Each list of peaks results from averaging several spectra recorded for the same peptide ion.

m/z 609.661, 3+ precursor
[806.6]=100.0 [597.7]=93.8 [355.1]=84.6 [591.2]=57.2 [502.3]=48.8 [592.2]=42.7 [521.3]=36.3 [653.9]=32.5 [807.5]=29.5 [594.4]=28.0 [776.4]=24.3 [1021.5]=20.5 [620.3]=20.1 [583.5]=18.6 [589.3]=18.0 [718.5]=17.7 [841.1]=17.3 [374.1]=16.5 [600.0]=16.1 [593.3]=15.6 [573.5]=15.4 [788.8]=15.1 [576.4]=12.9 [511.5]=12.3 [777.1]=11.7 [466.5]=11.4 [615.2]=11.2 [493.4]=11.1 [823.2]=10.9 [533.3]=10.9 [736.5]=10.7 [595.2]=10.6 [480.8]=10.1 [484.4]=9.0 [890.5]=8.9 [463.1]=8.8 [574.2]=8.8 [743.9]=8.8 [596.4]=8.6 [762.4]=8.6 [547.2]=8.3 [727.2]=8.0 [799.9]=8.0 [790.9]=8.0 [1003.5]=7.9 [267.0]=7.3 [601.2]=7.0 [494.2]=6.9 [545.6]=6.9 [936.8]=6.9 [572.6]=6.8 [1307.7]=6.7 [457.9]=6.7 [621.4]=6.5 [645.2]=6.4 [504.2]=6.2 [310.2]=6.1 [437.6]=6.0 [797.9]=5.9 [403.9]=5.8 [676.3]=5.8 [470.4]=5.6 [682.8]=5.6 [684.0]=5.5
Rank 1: TLAESLFSTAWVFVQK
Confidence: 90%
Monoisotopic mass: 1825.9614 Da | Bond coverage: 9 of 15 | Taxon: Schizosaccharomyces pombe | Order taken from the database: T1-S5, S8-A10
Peak annotations: 806.6 (y6) | 502.3 (b5) | 521.3 (y4) | 653.9 (b12 2+) | 807.5 (y6 M+1) | 1021.5 (b10) | 620.3 (y5) | 718.5 (b13-H2O 2+) | 841.1 (b15 2+) | 374.1 (y3) | 511.5 (b10 2+) | 777.1 (b14 2+) | 615.2 (b6) | 533.3 (y9 2+) | 480.8 (y8-H2O 2+) | 762.4 (b7) | 727.2 (b13 2+) | 1003.5 (b10-H2O) | 1307.7 (y11-H2O) | 621.4 (y5 M+1) | 504.2 (y4-NH3) | 797.9 (y14-H2O 2+) | 403.9 (y6 2+)

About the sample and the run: Organism(s): Schizosaccharomyces pombe. Fragmentation type: CID. Expect fragment mass errors of up to 0.5 m/z.